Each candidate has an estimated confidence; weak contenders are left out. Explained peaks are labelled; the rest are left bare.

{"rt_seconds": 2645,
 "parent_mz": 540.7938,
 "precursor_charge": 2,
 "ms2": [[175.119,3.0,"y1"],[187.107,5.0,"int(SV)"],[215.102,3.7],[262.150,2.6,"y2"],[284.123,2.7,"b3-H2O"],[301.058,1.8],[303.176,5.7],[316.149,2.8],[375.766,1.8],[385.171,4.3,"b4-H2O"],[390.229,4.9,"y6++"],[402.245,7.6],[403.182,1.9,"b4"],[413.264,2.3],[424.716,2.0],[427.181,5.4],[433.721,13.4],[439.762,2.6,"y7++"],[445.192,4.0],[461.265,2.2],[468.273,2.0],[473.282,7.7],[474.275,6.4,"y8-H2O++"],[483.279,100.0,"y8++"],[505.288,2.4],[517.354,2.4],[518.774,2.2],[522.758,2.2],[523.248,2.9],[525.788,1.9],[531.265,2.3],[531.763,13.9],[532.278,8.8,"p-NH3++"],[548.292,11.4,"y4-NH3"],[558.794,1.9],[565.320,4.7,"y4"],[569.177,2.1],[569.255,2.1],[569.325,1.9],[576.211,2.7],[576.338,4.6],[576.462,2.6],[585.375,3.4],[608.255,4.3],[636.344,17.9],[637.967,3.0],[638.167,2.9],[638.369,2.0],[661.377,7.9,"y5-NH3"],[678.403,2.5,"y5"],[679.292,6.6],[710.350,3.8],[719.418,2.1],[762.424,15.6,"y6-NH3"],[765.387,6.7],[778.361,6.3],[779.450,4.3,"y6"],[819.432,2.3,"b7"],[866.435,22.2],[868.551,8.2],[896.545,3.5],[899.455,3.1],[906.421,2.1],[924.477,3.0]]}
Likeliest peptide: DSVTIFRSR, probability 99%
Modified residues: none; Formula: C46H77N15O15; Precursor error: +0.6 ppm; Intensity explained: 47%; Bonds covered: 7 of 8; Protein match: Integrin alpha-6 (ITGA6, P23229); Observed mass: 1079.573 Da; Order not fixed by the main ion series: F6-R7
Looks chimeric with: DVTEYAVQR (2+, m/z 540.77): b2 215.10, y2 303.18, b3 316.15, y3 402.25, b4 445.19, y4 473.28, b5 608.26, y5 636.34, b6 679.29, y6 765.39, b7 778.36, y7 866.44, b8 906.42

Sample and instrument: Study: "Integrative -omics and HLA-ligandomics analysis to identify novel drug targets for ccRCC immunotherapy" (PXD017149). The sample derives from Homo sapiens. HLA class I (W6/32) and class II (Tü39, L243) peptide complexes immunoaffinity purified from tissue; peptides analysed by reversed-phase nanoLC-MS/MS on LTQ Orbitrap, five technical replicates per sample; Proteome Discoverer search, unspecific cleavage, 5% FDR. Sample details: material: tumor tissue; clinical group: clear cell renal cell carcinoma; extract: HLA class I peptides (W6/32 immunoprecipitation). The peptides went into the measurement without being digested by a protease. Setup: LTQ Orbitrap, CID.